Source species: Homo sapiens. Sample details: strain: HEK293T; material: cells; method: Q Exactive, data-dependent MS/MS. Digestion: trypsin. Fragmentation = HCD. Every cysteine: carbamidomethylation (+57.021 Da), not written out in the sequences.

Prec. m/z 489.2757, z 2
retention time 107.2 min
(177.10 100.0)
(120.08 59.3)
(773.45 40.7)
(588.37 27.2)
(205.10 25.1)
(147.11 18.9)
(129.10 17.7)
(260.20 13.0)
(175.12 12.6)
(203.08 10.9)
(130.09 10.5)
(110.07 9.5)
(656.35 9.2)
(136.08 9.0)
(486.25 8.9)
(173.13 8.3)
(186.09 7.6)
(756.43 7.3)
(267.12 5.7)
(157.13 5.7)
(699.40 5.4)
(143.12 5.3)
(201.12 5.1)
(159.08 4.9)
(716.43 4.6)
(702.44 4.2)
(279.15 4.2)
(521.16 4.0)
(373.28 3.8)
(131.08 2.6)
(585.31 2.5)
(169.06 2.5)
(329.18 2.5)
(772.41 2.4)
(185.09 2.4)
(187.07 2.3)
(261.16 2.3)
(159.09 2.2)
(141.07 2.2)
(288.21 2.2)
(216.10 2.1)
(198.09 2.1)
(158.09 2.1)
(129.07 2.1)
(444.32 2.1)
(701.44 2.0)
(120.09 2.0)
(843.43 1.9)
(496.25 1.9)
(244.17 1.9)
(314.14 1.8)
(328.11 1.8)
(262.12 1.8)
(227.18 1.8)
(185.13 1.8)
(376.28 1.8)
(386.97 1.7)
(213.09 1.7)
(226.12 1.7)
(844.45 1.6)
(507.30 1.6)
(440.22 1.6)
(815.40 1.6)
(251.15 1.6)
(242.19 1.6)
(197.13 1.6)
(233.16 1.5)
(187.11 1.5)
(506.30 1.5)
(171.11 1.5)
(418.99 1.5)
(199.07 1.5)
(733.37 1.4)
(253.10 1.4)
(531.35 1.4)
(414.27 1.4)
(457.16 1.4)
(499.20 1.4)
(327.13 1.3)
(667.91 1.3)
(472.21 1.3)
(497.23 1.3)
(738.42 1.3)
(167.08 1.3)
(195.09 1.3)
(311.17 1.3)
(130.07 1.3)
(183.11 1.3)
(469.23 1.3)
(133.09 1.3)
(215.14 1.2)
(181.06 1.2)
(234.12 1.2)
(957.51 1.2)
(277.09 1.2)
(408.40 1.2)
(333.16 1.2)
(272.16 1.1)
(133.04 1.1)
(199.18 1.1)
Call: GFGQGSALLK (confidence 99%)
Formula: C44H72N12O13
Theoretical neutral mass: 976.5342 Da
Intensity explained: 67%
Protein's organism: Homo sapiens
Residues the ladder does not order: G1-F2
Identified fragments:
ion	m/z
F immonium	120.08
y1-H2O	129.10
y1-NH3	130.09
int. SA-CO	131.08
int. SA-H2O	141.07
y1	147.11
int. AL-CO	157.13
int. GQ-CO	158.09
int. SA	159.08
a2	177.10
int. AL	185.13
int. GQ	186.09
int. GSA-H2O	198.09
int. LL-CO	199.18
b2	205.10
int. GSA	216.10
int. LL	227.18
a3	234.12
y2-H2O	242.19
y2	260.20
b3	262.12
int. SAL	272.16
int. GSAL	329.18
int. FGQ	333.16
y3	373.28
y4	444.32
y5	531.35
y6	588.37
y7-NH3	699.40
y7	716.43
y8-NH3	756.43
y8	773.45